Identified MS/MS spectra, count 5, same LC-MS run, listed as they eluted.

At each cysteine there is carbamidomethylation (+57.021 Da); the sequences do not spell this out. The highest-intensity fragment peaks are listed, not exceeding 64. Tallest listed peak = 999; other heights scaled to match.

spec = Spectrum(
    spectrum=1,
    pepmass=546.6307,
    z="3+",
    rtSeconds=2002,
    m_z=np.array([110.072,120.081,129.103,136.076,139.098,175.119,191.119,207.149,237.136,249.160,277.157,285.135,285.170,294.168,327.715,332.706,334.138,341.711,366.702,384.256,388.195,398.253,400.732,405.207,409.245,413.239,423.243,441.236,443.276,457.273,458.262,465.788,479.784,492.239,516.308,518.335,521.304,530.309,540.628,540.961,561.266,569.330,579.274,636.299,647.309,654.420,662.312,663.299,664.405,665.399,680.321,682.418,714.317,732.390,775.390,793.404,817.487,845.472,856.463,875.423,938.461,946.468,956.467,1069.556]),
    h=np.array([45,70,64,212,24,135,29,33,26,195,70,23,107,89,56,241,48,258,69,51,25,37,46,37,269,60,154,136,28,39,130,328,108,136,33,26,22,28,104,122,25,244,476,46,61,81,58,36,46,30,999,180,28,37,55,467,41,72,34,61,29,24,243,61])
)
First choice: RHFKLYLTSSTER [99%]
Modified residues: none
Theoretical neutral mass: 1636.8685 Da
Intensity explained: 77%
What each peak is: immonium H (110.072); immonium F (120.081); immonium Y (136.076); y1 (175.119); int. LY-CO (249.160); int. LY (277.157); int. HF (285.135); b4^2 (285.170); b2 (294.168); b5-H2O^2 (332.706); b5^2 (341.711); y3 (405.207); a3 (413.239); b6^2 (423.243); b3 (441.236); b7^2 (479.784); y4 (492.239); int. KLYL (518.335); b8-H2O^2 (521.304); b8^2 (530.309); precursor-H2O^3 (540.628); precursor-H2O^3 isotope (540.961); y5-H2O (561.266); b4 (569.330); y5 (579.274); a5 (654.420); y6-H2O (662.312); y6-NH3 (663.299); b5-H2O (664.405); y6 (680.321); b5 (682.418); b12^2 (732.390); y7-H2O (775.390); y7 (793.404); a6 (817.487); b6 (845.472); y8-H2O (938.461); y8 (956.467); y9 (1069.556)

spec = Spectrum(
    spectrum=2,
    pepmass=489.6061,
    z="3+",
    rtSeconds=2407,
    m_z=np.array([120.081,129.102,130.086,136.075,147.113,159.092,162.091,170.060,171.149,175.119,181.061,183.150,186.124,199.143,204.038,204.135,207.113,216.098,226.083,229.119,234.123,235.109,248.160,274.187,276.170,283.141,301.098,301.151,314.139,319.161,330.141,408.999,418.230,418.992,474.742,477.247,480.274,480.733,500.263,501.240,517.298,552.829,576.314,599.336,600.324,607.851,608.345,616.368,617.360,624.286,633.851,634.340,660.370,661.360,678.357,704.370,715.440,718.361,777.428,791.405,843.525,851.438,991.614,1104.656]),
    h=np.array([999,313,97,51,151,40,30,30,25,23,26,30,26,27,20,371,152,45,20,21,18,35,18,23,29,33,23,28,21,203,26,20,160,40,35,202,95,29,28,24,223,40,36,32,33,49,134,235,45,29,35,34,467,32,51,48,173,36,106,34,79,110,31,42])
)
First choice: FSQNFKVVVVDGK [99%]
Modified residues: none
Theoretical neutral mass: 1465.7929 Da
Intensity explained: 75%
What each peak is: immonium F (120.081); y1-H2O (129.102); y1-NH3 (130.086); y1 (147.113); int. VV-CO (171.149); y2-H2O (186.124); int. VV (199.143); y2 (204.135); a2 (207.113); int. SQ (216.098); b2 (235.109); int. FK (276.170); y3-H2O (301.151); y3 (319.161); int. SQN (330.141); y4 (418.230); y5 (517.298); y10^2 (552.829); y6-NH3 (599.336); y11-H2O^2 (607.851); y11-NH3^2 (608.345); y6 (616.368); b5 (624.286); y12^2 (660.370); y7 (715.440); y8 (843.525); b7 (851.438); y10 (1104.656)

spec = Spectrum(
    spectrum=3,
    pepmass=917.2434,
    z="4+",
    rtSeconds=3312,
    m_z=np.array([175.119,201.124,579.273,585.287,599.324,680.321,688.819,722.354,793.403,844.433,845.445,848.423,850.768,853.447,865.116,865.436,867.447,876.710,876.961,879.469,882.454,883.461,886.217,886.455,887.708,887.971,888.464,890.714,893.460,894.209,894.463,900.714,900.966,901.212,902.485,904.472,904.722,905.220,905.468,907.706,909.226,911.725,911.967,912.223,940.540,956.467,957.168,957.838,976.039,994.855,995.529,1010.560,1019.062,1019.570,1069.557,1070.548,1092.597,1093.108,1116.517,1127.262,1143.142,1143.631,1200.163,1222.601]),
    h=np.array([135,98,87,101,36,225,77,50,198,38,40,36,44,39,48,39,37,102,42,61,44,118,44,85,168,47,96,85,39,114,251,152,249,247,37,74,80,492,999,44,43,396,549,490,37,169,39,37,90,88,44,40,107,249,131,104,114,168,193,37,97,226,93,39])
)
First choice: (carb)-DLQTSTHVETLLTFSALKRHFKLYLTSSTER [90%]
Modified residues: carbamylation on the N-terminus
Theoretical neutral mass: 3664.9213 Da
Intensity explained: 19%
What each peak is: y1 (175.119); y5 (579.273); y10^2 (599.324); y6 (680.321); y7 (793.403); y8 (956.467); y17-NH3^2 (1010.560); y17^2 (1019.062); y17^2 isotope (1019.570); y9 (1069.557); y18^2 (1092.597); y18^2 isotope (1093.108)

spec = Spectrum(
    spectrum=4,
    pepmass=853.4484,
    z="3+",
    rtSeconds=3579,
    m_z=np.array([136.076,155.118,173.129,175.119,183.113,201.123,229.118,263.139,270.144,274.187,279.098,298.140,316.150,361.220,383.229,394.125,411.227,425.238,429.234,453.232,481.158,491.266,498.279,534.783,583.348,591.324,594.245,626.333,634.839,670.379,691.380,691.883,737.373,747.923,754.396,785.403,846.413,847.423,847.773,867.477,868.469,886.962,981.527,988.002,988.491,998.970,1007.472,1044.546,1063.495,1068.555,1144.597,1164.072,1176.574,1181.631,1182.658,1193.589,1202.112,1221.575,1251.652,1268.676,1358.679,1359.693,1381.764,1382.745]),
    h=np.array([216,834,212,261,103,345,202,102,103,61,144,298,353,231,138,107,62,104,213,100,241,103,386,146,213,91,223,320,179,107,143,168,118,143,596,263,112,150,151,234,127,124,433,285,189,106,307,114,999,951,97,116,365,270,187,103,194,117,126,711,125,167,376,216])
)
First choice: (ac)-LDSLLSDYDILSLSNIQQHSVR [90%]
Modified residues: acetylation on the N-terminus
Theoretical neutral mass: 2557.3024 Da
Intensity explained: 65%
What each peak is: immonium Y (136.076); int. SL-CO (173.129); y1 (175.119); int. SL-H2O (183.113); int. SL (201.123); int. DI (229.118); y2 (274.187); int. DY (279.098); int. DSL-H2O (298.140); int. DSL (316.150); y3 (361.220); int. DYD (394.125); y7-H2O^2 (425.238); int. DSLL (429.234); b4-H2O (453.232); int. SDYD (481.158); y8^2 (491.266); y4 (498.279); y9^2 (534.783); y10^2 (591.324); y5 (626.333); y11^2 (634.839); y12^2 (691.380); y12^2 isotope (691.883); y6-NH3 (737.373); y13^2 (747.923); y6 (754.396); precursor-NH3^3 (847.773); y7 (867.477); y15^2 (886.962); y8 (981.527); y17^2 (988.002); y18^2 (1044.546); y9 (1068.555); y20^2 (1144.597); y10 (1181.631); y21-NH3^2 (1193.589); y21^2 (1202.112); y11-NH3 (1251.652); y11 (1268.676); y12 (1381.764)

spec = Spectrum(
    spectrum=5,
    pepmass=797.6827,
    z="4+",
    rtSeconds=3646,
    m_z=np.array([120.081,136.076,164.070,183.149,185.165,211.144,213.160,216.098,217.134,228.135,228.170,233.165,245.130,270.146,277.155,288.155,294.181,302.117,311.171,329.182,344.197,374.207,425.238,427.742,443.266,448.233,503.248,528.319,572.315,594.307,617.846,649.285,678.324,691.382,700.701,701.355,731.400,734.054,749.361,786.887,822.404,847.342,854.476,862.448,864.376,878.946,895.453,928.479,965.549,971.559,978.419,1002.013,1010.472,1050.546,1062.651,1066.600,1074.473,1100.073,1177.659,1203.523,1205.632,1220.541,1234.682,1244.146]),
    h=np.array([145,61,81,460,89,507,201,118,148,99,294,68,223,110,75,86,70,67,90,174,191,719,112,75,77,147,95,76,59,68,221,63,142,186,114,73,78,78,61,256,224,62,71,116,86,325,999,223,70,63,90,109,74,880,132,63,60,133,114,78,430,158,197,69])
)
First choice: QSLLFLTSVVPFVLAPRPPDDPGFGPHQR [90%]
Modified residues: none
Theoretical neutral mass: 3186.6978 Da
Intensity explained: 46%
What each peak is: immonium F (120.081); b2 (216.098); int. TSV-H2O (270.146); int. TSV (288.155); b3-H2O (311.171); b3 (329.182); int. VPF (344.197); b4-NH3 (425.238); int. VVPF (443.266); y8^2 (448.233); int. PFVLA (528.319); b5-NH3 (572.315); y5 (594.307); int. PRPPDD (678.324); y19^3 (700.701); y14^2 (786.887); y15^2 (822.404); y16^2 (878.946); y8 (895.453); y17^2 (928.479); b9-H2O (971.559); y18^2 (1002.013); y9 (1010.472); y19^2 (1050.546); y20^2 (1100.073)

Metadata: Organism: Homo sapiens. The proteins had been digested by trypsin. Fragmented using HCD.